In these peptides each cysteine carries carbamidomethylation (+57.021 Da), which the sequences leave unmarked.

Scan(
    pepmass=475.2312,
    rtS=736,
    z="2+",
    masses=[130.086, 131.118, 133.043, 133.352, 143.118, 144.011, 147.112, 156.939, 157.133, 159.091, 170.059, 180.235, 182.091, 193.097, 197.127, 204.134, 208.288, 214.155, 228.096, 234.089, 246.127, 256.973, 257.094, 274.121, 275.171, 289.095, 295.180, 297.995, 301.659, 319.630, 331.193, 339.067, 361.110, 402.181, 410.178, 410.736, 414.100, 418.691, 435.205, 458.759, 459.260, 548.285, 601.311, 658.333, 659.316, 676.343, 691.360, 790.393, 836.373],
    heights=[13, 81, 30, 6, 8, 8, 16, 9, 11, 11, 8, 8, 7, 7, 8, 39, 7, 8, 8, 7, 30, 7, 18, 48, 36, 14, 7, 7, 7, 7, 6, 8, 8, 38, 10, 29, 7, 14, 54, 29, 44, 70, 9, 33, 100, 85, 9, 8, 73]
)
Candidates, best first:
1) LCQLCAGK, 99%
Monoisotopic mass: 948.4521 Da
Mass error: -4.5 ppm
Backbone bonds with an ion: 7 of 7
Taxon: Bos taurus
Residues the ladder does not order: none
Peak identities:
m/z 659.316: y6-NH3
m/z 676.343: y6
m/z 836.373: y7
m/z 548.285: y5
m/z 435.205: y4
m/z 274.121: b2
m/z 204.134: y2
m/z 402.181: b3
m/z 275.171: y3
m/z 133.043: imm. C(cam)
m/z 246.127: a2
m/z 147.112: y1
m/z 418.691: y7^2
m/z 289.095: int CQ
m/z 130.086: y1-NH3
m/z 410.178: y7-NH3^2

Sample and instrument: The sample material stems from Homo sapiens. The study maps O-glucosylation of EGF repeats on fibrillin-1, fibrillin-2 and LTBP1 by the O-glucosyltransferases POGLUT2 and POGLUT3. Endogenous FBN1 immunoprecipitated from primary dermal fibroblast medium and recombinant protein fragments expressed in wild-type or POGLUT2/3 double-knockout HEK293T cells were digested and analysed by LC-MS/MS to find and quantify modified peptides. Sample details: strain: HEK293T; material: recombinant protein purified from conditioned medium; genotype: POGLUT2 and POGLUT3 double knockout; protein: FBN2 N-terminal fragment. Protein digestion was performed with trypsin. Spectra were acquired by HCD fragmentation; the instrument was Q Exactive.